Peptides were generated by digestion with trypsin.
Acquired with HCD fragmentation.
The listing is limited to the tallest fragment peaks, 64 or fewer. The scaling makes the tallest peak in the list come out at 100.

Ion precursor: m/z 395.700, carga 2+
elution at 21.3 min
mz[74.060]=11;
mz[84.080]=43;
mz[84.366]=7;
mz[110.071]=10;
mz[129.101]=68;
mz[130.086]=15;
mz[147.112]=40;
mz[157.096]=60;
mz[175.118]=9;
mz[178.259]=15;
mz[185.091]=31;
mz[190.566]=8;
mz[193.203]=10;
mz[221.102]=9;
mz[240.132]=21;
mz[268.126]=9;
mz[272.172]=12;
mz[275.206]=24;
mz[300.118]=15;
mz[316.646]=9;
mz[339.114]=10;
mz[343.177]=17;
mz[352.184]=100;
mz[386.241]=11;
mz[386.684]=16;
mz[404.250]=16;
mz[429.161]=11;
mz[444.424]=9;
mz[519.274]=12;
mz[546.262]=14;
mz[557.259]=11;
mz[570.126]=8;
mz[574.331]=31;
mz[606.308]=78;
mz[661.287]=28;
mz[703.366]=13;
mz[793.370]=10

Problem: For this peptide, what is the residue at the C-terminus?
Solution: K, that is, lysine.

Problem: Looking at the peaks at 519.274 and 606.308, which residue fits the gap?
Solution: The match is serine (S): gap 87.034, residue mass 87.032.

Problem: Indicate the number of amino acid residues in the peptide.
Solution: Length: 7 residues.

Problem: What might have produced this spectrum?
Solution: SPSDEKK - 99%

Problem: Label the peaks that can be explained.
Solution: 84.080 imm. K-NH3, 129.101 y1-H2O, 130.086 y1-NH3, 147.112 y1, 157.096 a2, 185.091 b2, 275.206 y2, 300.118 internal PSD, 343.177 y6-H2O++, 352.184 y6++, 386.241 y3-H2O, 404.250 y3, 429.161 internal PSDE, 519.274 y4, 606.308 y5, 703.366 y6

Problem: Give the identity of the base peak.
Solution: Peak m/z 352.184 -> y6++: the last 6 residues (PSDEKK), charge 2+.